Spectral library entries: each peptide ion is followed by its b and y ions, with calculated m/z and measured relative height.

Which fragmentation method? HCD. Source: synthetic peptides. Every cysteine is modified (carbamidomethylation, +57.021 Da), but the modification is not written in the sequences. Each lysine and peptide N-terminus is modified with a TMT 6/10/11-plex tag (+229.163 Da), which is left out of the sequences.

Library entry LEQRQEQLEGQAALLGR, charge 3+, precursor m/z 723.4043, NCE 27
peak 175.12 I=20 <y1>
peak 232.14 I=13 <y2>
peak 343.25 I=16 <b1>
peak 345.22 I=12 <y3>
peak 378.73 I=27 <b4²⁺>
peak 472.30 I=59 <b2>
peak 507.28 I=69 <b6²⁺>
peak 529.35 I=10 <y5>
peak 571.31 I=19 <b7²⁺>
peak 600.38 I=22 <y6>
peak 627.85 I=22 <b8²⁺>
peak 692.38 I=100 <b9²⁺>
peak 720.89 I=18 <b10²⁺>
peak 784.92 I=41 <b11²⁺>
peak 785.46 I=65 <y8>
peak 820.43 I=34 <b12²⁺>
peak 848.96 I=92 <y15²⁺>
peak 855.95 I=56 <b13²⁺>
peak 912.49 I=54 <b14²⁺>
peak 913.48 I=25 <y16²⁺>
peak 914.51 I=24 <y9>
peak 969.04 I=22 <b15²⁺>
peak 997.55 I=32 <b16²⁺>
peak 1155.65 I=17 <y11>

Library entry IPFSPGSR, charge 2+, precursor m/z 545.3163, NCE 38
peak 175.12 I=15 <y1>
peak 262.15 I=1 <y2>
peak 343.25 I=69 <b1>
peak 374.19 I=2 <y7²⁺>
peak 416.23 I=9 <y4>
peak 440.31 I=1 <b2>
peak 503.26 I=6 <y5>
peak 587.38 I=6 <b3>
peak 650.33 I=4 <y6>
peak 674.41 I=13 <b4>
peak 747.38 I=100 <y7>
peak 828.48 I=2 <b6>
peak 915.51 I=2 <b7>

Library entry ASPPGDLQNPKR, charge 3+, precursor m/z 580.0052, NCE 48
peak 175.12 I=46 <y1>
peak 301.21 I=76 <b1>
peak 315.22 I=10 <y3²⁺>
peak 372.24 I=3 <y4²⁺>
peak 388.24 I=100 <b2>
peak 436.27 I=3 <y5²⁺>
peak 485.29 I=4 <b3>
peak 492.81 I=29 <y6²⁺>
peak 550.32 I=2 <y7²⁺>
peak 578.84 I=2 <y8²⁺>
peak 627.36 I=17 <y9²⁺>
peak 629.43 I=8 <y3>
peak 639.37 I=5 <b5>
peak 675.89 I=9 <y10²⁺>
peak 719.40 I=2 <y11²⁺>
peak 743.47 I=4 <y4>
peak 754.39 I=36 <b6>
peak 867.48 I=3 <b7>
peak 871.53 I=3 <y5>
peak 984.62 I=7 <y6>
peak 1156.66 I=3 <y8>
peak 1253.72 I=10 <y9>
peak 1350.77 I=2 <y10>

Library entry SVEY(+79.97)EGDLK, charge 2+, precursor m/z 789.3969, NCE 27
peak 317.20 I=19 <b1>
peak 376.28 I=28 <y1>
peak 416.27 I=22 <b2>
peak 489.36 I=100 <y2>
peak 545.31 I=17 <b3>
peak 604.39 I=3 <y3>
peak 661.41 I=15 <y4>
peak 917.39 I=8 <b5>
peak 974.41 I=3 <b6>
peak 1033.48 I=7 <y6>
peak 1089.43 I=55 <b7>
peak 1162.52 I=6 <y7>
peak 1202.52 I=8 <b8>
peak 1261.59 I=8 <y8>

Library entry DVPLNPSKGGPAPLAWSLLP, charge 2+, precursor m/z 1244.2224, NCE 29
peak 345.20 I=4 <b1>
peak 444.27 I=9 <b2>
peak 654.40 I=2 <b4>
peak 768.45 I=8 <b5>
peak 796.46 I=5 <b12²⁺>
peak 901.53 I=7 <b14²⁺>
peak 937.05 I=13 <b15²⁺>
peak 1022.59 I=1 <y18²⁺>
peak 1030.09 I=16 <b16²⁺>
peak 1064.61 I=6 <y10>
peak 1073.61 I=20 <b17²⁺>
peak 1121.64 I=16 <y11>
peak 1130.15 I=49 <b18²⁺>
peak 1178.66 I=2 <y12>
peak 1186.69 I=100 <b19²⁺>
peak 1309.79 I=2 <b8>
peak 1366.81 I=1 <b9>
peak 1423.83 I=1 <b10>
peak 1591.92 I=2 <b12>
peak 1720.00 I=1 <y15>

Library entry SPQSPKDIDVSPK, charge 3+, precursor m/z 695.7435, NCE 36
peak 317.20 I=73 <b1>
peak 376.28 I=18 <y1>
peak 473.33 I=78 <y2>
peak 542.33 I=24 <b6²⁺>
peak 560.36 I=38 <y3>
peak 599.85 I=89 <b7²⁺>
peak 629.35 I=16 <b4>
peak 656.39 I=9 <b8²⁺>
peak 659.43 I=64 <y4>
peak 713.90 I=100 <b9²⁺>
peak 728.94 I=31 <y9²⁺>
peak 763.43 I=16 <b10²⁺>
peak 772.46 I=25 <y10²⁺>
peak 774.46 I=20 <y5>
peak 806.95 I=31 <b11²⁺>
peak 836.49 I=4 <y11²⁺>
peak 885.01 I=84 <y12²⁺>
peak 887.54 I=35 <y6>
peak 1002.57 I=11 <y7>
peak 1198.68 I=5 <b7>
peak 1426.79 I=5 <b9>
peak 1612.89 I=9 <b11>

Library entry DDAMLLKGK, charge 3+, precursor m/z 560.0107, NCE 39
peak 345.20 I=34 <b1>
peak 376.28 I=60 <y1>
peak 395.78 I=25 <y3²⁺>
peak 433.30 I=77 <y2>
peak 452.32 I=18 <y4²⁺>
peak 460.22 I=100 <b2>
peak 508.87 I=28 <y5²⁺>
peak 531.26 I=29 <b3>
peak 574.39 I=17 <y6²⁺>
peak 609.90 I=61 <y7²⁺>
peak 623.37 I=58 <b7²⁺>
peak 651.88 I=10 <b8²⁺>
peak 662.30 I=38 <b4>
peak 667.42 I=29 <y8²⁺>
peak 775.39 I=35 <b5>
peak 790.56 I=13 <y3>
peak 888.47 I=20 <b6>
peak 903.64 I=11 <y4>

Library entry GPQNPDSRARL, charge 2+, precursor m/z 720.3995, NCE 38
peak 287.19 I=29 <b1>
peak 288.20 I=8 <y2>
peak 359.24 I=10 <y3>
peak 384.24 I=2 <b2>
peak 512.30 I=12 <b3>
peak 515.34 I=4 <y4>
peak 541.28 I=8 <b8²⁺>
peak 576.80 I=4 <b9²⁺>
peak 577.31 I=10 <y10²⁺>
peak 602.37 I=67 <y5>
peak 626.35 I=41 <b4>
peak 654.85 I=100 <b10²⁺>
peak 723.40 I=4 <b5>
peak 814.45 I=6 <y7>
peak 838.43 I=90 <b6>
peak 925.46 I=4 <b7>
peak 1081.56 I=2 <b8>
peak 1152.60 I=4 <b9>
peak 1153.61 I=6 <y10>

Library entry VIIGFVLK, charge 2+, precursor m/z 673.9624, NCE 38
peak 329.24 I=100 <b1>
peak 376.28 I=55 <y1>
peak 442.32 I=90 <b2>
peak 489.36 I=45 <y2>
peak 555.41 I=45 <b3>
peak 588.43 I=27 <y3>
peak 612.43 I=22 <b4>
peak 735.50 I=16 <y4>
peak 759.50 I=28 <b5>
peak 792.52 I=67 <y5>
peak 858.57 I=24 <b6>
peak 905.60 I=43 <y6>
peak 971.65 I=12 <b7>
peak 1018.69 I=41 <y7>

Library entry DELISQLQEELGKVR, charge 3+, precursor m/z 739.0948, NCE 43
peak 175.12 I=44 <y1>
peak 274.19 I=7 <y2>
peak 316.23 I=1 <y3²⁺>
peak 344.74 I=5 <y4²⁺>
peak 345.20 I=42 <b1>
peak 401.28 I=20 <y5²⁺>
peak 465.80 I=12 <y6²⁺>
peak 474.24 I=80 <b2>
peak 530.32 I=3 <y7²⁺>
peak 587.32 I=100 <b3>
peak 594.35 I=5 <y8²⁺>
peak 631.45 I=2 <y3>
peak 650.89 I=5 <y9²⁺>
peak 688.47 I=12 <y4>
peak 700.41 I=47 <b4>
peak 714.92 I=2 <y10²⁺>
peak 758.44 I=7 <y11²⁺>
peak 787.44 I=22 <b5>
peak 801.55 I=11 <y5>
peak 814.98 I=3 <y12²⁺>
peak 871.52 I=2 <y13²⁺>
peak 915.50 I=19 <b6>
peak 930.59 I=9 <y6>
peak 971.55 I=1 <b13²⁺>
peak 1021.08 I=3 <b14²⁺>
peak 1028.58 I=5 <b7>
peak 1059.64 I=9 <y7>
peak 1156.64 I=2 <b8>
peak 1187.69 I=9 <y8>
peak 1300.78 I=6 <y9>
peak 1414.73 I=1 <b10>
peak 1428.84 I=1 <y10>
peak 1515.87 I=4 <y11>

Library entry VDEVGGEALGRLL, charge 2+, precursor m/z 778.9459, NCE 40
peak 132.10 I=3 <y1>
peak 245.19 I=16 <y2>
peak 329.24 I=47 <b1>
peak 401.29 I=7 <y3>
peak 443.26 I=2 <y9²⁺>
peak 444.27 I=100 <b2>
peak 458.31 I=13 <y4>
peak 571.39 I=6 <y5>
peak 573.31 I=60 <b3>
peak 642.43 I=28 <y6>
peak 656.86 I=16 <b11²⁺>
peak 672.38 I=25 <b4>
peak 729.40 I=14 <b5>
peak 771.47 I=2 <y7>
peak 786.42 I=21 <b6>
peak 828.49 I=4 <y8>
peak 885.52 I=17 <y9>
peak 915.46 I=39 <b7>
peak 984.58 I=16 <y10>
peak 986.50 I=28 <b8>
peak 1099.58 I=6 <b9>
peak 1113.63 I=28 <y11>
peak 1156.60 I=5 <b10>
peak 1228.65 I=14 <y12>

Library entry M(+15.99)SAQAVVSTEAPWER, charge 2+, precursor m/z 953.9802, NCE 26
peak 587.29 I=50 <y4>
peak 658.33 I=100 <y5>
peak 833.44 I=50 <b6>
peak 932.51 I=100 <b7>
peak 975.45 I=100 <y8>
peak 1074.52 I=50 <y9>
peak 1244.63 I=50 <y11>
peak 1249.63 I=50 <b10>
peak 1320.67 I=50 <b11>
peak 1530.75 I=50 <y14>